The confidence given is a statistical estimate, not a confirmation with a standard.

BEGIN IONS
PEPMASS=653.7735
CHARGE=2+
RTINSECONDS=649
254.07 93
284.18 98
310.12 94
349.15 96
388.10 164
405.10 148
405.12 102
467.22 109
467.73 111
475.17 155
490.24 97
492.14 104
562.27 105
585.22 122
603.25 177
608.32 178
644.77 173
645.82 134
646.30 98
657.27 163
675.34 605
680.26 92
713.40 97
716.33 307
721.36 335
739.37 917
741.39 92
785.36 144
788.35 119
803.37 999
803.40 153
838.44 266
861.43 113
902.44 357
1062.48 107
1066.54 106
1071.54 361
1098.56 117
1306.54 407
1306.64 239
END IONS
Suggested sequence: EDC(+57.02)VSLM(+15.99)DGHK (prob. 0.99)
Mods: carbamidomethylation on C3 and oxidation on M7; Elemental formula: C51H83N15O21S2; Matched intensity: 48%; Backbone bonds with an ion: 6 of 10; Protein: Angiotensinogen (agt, A0A8D0DFR4); Location: 151-161; Precursor neutral mass: 1305.532 Da
Identified fragments: 284.18: y2; 405.10: b3; 603.25: y5; 644.77: parent-H2O^2+; 716.33: y6; 739.37: y7-CH4SO; 785.36: y7-H2O; 803.37: y7; 838.44: y8-CH4SO; 902.44: y8; 1062.48: y9; 1306.54: parent

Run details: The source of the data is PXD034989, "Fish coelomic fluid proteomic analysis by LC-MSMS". Cleaved with trypsin. Mass spectrometer: timsTOF Pro.